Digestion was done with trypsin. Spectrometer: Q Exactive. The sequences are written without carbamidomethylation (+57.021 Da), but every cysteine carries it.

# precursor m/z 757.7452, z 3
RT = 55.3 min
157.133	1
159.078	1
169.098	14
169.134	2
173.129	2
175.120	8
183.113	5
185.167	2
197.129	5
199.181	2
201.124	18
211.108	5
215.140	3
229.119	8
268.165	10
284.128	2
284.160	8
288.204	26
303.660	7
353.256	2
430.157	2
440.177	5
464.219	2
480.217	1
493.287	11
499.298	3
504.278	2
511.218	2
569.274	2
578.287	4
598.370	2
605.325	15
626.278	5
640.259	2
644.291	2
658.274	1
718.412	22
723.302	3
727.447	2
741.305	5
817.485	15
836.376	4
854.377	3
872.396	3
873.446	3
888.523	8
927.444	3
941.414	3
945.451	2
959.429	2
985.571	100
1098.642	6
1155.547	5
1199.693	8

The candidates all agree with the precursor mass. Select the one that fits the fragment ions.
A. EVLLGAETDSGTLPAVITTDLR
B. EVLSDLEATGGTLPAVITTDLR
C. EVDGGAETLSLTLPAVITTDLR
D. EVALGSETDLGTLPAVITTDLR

C: EVDGGAETLSLTLPAVITTDLR.

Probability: 99%
Peak identities:
- y1, 175.12
- y2, 288.20
- y4, 504.28
- y5, 605.33
- y6, 718.41
- y7, 817.49
- y8, 888.52
- y9, 985.57
- y9^2, 493.29
- y10, 1098.64
- y11, 1199.69
- b2, 229.12
- b7, 658.27
- b9, 872.40
- b10, 959.43
- b2-18, 211.11
- b5-18, 440.18
- b6-18, 511.22
- b7-18, 640.26
- b8-18, 741.31
- b9-18, 854.38
- b10-18, 941.41
- b12-18, 1155.55
- a2, 201.12
- internal PA, 169.10
- internal TL-18, 197.13
- internal TL, 215.14
- internal PAV, 268.17